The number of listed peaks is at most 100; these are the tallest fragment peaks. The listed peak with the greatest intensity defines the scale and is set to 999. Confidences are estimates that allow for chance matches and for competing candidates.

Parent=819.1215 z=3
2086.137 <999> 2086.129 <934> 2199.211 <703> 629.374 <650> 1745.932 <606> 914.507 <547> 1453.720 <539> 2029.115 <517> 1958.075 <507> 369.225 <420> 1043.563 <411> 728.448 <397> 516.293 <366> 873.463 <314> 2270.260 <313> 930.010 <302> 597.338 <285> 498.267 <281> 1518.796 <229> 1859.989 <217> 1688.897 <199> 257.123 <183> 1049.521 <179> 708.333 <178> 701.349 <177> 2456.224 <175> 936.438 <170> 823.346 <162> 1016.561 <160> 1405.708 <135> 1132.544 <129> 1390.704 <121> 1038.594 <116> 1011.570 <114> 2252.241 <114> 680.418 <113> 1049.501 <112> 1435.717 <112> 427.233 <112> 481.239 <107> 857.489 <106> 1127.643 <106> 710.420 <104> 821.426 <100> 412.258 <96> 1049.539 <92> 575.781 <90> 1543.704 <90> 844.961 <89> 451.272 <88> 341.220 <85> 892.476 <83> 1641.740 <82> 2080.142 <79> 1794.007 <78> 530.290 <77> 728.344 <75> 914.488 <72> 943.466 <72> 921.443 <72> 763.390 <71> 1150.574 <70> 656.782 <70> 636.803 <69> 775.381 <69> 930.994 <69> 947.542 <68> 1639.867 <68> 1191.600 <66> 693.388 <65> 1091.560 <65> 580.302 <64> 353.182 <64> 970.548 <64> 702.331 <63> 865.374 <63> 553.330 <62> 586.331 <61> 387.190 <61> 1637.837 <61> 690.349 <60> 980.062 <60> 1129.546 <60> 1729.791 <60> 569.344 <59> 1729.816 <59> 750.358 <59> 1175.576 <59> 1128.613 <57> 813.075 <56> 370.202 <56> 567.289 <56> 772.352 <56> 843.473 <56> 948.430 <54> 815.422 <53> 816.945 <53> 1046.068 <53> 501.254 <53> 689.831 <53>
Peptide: NAALGAVLGGIIGGVTGNVIGNKM(+15.99)DK, probability 99%
Modifications: oxidation on M24 | Calculated monoisotopic mass: 2454.3264 Da | Bond coverage: 13 of 25 | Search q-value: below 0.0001
Fragment annotation: 257.123 b3, 341.220 internal LGAV, 353.182 b4-17, 370.202 b4, 427.233 b5, 481.239 b6-17, 498.267 b6, 569.344 a7, 580.302 b7-17, 597.338 b7, 693.388 b8-17, 708.333 y6, 710.420 b8, 821.426 y7, 844.961 y17^2, 873.463 y18^2, 930.010 y19^2, 970.548 y20-18^2, 1011.570 y22-64^2, 1043.563 y22^2, 1091.560 y10, 1175.576 y11-17, 1405.708 y14, 1518.796 y15, 1688.897 y17, 1745.932 y18, 1958.075 y20, 2029.115 y21, 2086.129 y22, 2199.211 y23, 2252.241 y24-18, 2270.260 y24

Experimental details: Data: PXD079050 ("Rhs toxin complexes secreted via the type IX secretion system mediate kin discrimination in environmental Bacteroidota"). The sample was obtained from Chryseobacterium nematophagum. The protein sample was treated with trypsin for digestion. Acquired on timsTOF HT.